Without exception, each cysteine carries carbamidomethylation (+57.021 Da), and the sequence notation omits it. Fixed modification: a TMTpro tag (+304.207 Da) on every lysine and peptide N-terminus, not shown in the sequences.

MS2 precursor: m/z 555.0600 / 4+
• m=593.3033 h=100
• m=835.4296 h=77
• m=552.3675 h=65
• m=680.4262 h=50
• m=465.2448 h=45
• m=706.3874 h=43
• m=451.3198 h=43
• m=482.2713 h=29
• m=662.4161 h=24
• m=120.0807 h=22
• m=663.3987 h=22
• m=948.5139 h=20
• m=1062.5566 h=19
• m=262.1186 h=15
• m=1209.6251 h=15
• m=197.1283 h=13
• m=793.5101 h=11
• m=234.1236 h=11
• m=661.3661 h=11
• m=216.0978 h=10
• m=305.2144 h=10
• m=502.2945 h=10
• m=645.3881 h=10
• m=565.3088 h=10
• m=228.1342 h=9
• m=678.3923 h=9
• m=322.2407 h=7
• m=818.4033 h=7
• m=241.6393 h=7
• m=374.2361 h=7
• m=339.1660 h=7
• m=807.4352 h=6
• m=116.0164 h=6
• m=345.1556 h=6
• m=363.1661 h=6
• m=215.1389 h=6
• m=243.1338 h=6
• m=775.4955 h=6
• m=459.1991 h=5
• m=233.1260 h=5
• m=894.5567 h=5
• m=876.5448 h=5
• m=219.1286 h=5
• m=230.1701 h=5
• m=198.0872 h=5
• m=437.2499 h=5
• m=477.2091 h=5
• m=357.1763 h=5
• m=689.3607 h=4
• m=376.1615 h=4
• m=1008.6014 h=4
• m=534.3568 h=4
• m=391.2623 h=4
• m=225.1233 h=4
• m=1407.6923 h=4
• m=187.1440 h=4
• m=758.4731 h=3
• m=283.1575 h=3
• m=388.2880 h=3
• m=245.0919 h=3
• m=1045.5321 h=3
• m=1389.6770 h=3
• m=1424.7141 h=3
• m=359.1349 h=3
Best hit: CQLEINFNTLQTK
Certainty: near certain
Alternative assignments: -
Molecular formula: C85[13C]14H163N21[15N]4O29S
Mass error: -0.5 ppm
Share of listed intensity explained: 85%
Bond coverage: 12 of 12
Order not shown by the fragments: none
Peaks accounted for:
593.3033: b2
835.4296: b4
552.3675: y2
680.4262: y3
465.2448: b1
706.3874: b3
451.3198: y1
662.4161: y3-H2O
120.0807: imm(F)
663.3987: y3-NH3
948.5139: b5
1062.5566: b6
262.1186: internal NF
1209.6251: b7
197.1283: internal TL-H2O
793.5101: y4
234.1236: internal NF-CO
216.0978: internal NT
305.2144: tag ion
565.3088: a2
228.1342: internal IN
678.3923: a3
818.4033: b4-NH3
339.1660: internal EIN-H2O
807.4352: a4
345.1556: internal FNT-H2O
363.1661: internal FNT
215.1389: internal TL
243.1338: internal LE
775.4955: y4-H2O
894.5567: y5
876.5448: y5-H2O
198.0872: internal NT-H2O
437.2499: a1
477.2091: internal NFNT
357.1763: internal EIN
689.3607: b3-NH3
376.1615: internal NFN
1008.6014: y6
534.3568: y2-H2O
225.1233: internal LE-H2O
1407.6923: b9-NH3
187.1440: internal TL-CO
1045.5321: b6-NH3
1424.7141: b9

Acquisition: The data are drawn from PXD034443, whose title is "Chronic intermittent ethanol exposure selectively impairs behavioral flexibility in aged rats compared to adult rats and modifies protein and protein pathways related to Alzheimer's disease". Species of origin: Rattus norvegicus. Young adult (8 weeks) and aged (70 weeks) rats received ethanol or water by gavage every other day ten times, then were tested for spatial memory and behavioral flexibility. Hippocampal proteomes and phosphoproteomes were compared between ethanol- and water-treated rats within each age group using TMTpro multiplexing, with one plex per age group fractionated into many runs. Sample details: material: hippocampus; time: young adult (8 weeks old at start); tmt mix: ethanol gavage and water gavage rats; fraction: 9. The digest was prepared with trypsin. Spectra were acquired on Q Exactive HF.